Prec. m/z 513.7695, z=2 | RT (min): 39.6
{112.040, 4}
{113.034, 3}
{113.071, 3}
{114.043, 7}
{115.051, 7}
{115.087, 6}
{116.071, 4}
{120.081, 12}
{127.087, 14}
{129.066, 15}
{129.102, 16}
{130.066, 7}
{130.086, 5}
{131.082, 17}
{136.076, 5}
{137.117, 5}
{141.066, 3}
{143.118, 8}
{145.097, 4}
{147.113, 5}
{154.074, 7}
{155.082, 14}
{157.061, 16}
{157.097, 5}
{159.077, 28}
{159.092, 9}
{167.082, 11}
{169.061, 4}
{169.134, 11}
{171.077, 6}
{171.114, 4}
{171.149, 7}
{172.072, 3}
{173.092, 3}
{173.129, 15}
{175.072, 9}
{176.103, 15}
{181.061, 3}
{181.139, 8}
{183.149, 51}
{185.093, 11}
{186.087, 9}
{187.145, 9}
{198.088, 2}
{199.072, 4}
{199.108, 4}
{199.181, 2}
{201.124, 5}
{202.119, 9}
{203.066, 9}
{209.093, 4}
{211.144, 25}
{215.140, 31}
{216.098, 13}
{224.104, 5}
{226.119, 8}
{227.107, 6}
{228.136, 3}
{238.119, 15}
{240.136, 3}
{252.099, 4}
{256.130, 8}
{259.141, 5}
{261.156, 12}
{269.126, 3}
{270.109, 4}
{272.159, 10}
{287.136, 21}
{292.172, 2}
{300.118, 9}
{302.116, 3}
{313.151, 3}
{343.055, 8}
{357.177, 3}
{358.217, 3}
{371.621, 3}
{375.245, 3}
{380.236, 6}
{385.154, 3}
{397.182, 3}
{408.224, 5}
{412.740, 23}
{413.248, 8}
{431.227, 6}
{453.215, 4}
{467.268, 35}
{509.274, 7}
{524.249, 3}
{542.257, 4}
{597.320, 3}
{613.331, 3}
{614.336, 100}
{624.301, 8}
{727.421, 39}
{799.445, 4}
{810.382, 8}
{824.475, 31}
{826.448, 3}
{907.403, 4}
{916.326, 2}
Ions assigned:
m/z 614.336: y5
m/z 727.421: y6
m/z 467.268: y4
m/z 824.475: y7
m/z 412.740: y7^2+
m/z 287.136: SAQ internal
m/z 120.081: F immonium
m/z 175.072: a2
m/z 300.118: b3
m/z 203.066: b2
m/z 181.139: y1
m/z 380.236: y3
m/z 542.257: b5-H2O
m/z 269.126: SAQ-H2O internal
m/z 292.172: y2-NH3
Matches:
- SDPLFSAQR(+6) (99%)
Error: +0.7 ppm
Bonds covered: 6 of 8
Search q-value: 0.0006
Protein match: Set1/Ash2 histone methyltransferase complex subunit ASH2 (ASH2L, Q9UBL3)
Position in protein: 316-324
Observed mass: 1025.524 Da
Residues whose order the peaks leave open: S1-D2, A7-Q8

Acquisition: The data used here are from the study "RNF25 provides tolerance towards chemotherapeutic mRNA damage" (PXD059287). The sample derives from Homo sapiens. The sample: strain: HAP1; material: cells; dose: 5 µM; time: 4 hours; extract: diGly (ubiquitin remnant) peptide enrichment. The proteins were cleaved with trypsin. Which instrument and fragmentation? Q Exactive Plus and HCD.